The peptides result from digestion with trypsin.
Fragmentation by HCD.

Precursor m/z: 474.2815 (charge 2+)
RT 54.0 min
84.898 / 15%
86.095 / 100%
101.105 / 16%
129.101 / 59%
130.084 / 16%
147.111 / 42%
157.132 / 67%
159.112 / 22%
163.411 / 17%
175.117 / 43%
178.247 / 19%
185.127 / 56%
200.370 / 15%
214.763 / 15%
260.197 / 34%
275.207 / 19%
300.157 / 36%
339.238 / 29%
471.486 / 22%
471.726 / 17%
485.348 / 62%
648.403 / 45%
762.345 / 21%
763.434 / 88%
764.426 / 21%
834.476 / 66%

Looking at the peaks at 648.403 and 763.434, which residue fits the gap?
That is a gap of 115.031, so it matches aspartate (D) (residue mass 115.027).

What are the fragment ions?
y1: 147.111
y2: 275.207
y4: 485.348
y5: 648.403
y6: 763.434
y7: 834.476
b2: 185.127
b3: 300.157
y1-H2O: 129.101
y1-NH3: 130.084
a2: 157.132
internal PIK: 339.238
imm L/I: 86.095

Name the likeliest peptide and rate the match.
LADYPIKK (99%)